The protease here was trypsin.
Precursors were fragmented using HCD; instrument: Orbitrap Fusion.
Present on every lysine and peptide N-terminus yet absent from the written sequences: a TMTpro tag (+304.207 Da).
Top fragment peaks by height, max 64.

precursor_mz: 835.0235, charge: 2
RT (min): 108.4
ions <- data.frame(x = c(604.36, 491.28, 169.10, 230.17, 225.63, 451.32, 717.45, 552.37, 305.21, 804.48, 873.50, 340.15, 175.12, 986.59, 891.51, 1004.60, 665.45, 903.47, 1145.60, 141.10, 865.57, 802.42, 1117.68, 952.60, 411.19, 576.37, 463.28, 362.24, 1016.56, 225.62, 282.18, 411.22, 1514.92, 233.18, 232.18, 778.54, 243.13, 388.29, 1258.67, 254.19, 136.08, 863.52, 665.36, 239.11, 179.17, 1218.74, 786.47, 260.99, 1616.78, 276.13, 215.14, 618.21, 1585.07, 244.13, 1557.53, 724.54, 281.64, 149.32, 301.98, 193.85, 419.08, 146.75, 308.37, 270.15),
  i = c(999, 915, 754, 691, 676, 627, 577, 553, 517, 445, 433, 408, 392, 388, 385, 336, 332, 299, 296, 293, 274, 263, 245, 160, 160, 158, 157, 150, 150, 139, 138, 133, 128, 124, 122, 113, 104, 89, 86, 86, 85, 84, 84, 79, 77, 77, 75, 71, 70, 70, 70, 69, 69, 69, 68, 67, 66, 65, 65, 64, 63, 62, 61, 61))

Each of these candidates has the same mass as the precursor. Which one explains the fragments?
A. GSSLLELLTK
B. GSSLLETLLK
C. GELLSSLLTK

C fits best. Counting the matched b and y ions gives 9 for A, 5 for B and 15 for C.

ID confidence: 99%
Identified fragments: y1 451.32, y2 552.37, y3 665.45, y4 778.54, y5 865.57, y6 952.60, b1 362.24, b2 491.28, b3 604.36, b4 717.45, b5 804.48, b6 891.51, b7 1004.60, b8 1117.68, b9 1218.74, b5-18 786.47, b6-18 873.50, b7-18 986.59, a2 463.28, a3 576.37, a6 863.52, LT internal 215.14, EL internal 243.13, tag ion 305.21